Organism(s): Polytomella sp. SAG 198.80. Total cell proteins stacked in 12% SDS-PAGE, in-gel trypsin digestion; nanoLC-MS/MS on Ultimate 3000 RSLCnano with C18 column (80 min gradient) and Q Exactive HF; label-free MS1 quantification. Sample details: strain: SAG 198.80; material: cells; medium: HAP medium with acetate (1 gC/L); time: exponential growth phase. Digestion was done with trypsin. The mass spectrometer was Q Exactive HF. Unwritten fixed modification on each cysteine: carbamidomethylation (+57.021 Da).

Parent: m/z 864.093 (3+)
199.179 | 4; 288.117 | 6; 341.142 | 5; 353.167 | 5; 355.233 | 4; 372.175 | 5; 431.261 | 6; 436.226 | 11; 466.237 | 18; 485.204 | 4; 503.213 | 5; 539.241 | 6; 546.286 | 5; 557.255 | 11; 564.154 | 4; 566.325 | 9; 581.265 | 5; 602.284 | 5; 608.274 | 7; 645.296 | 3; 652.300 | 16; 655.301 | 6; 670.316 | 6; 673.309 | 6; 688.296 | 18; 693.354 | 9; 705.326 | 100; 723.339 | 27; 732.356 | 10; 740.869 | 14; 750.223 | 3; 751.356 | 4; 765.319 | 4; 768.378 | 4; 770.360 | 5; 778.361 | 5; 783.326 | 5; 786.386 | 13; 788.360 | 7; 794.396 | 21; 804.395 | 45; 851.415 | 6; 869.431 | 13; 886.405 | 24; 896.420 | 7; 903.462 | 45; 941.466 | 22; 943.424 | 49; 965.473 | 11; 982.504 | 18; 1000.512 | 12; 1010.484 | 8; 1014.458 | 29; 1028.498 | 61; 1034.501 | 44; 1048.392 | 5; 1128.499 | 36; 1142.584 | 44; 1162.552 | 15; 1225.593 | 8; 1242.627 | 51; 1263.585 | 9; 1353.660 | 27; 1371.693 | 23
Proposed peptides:
1. TADISGQITLPETTQMVVPGDNFR, 90%
Chemical formula: C111H180N30O39S
Explained intensity: 36%
Bonds covered: 10 of 23
From protein: Elongation factor Tu (PPAR00522_LOCUS2079, A0A7S0UPJ5)
Residues: 368-391
Neutral mass: 2589.257 Da
Residues the ladder does not order: T1-D3, I4-Q7, T9-T14, G20-D21, N22-R24
Ions assigned:
m/z 705.33: y6
m/z 804.40: y7
m/z 903.46: y8
m/z 1034.50: y9
m/z 688.30: y6-NH3
m/z 982.50: b10-H2O
m/z 1162.55: y10
m/z 869.43: b9-H2O
m/z 786.39: b8
m/z 557.26: internal-PETTQ
m/z 436.23: y3
m/z 608.27: y5
m/z 673.31: b7
m/z 288.12: b3
m/z 655.30: b7-H2O
m/z 353.17: y6++
m/z 768.38: b8-H2O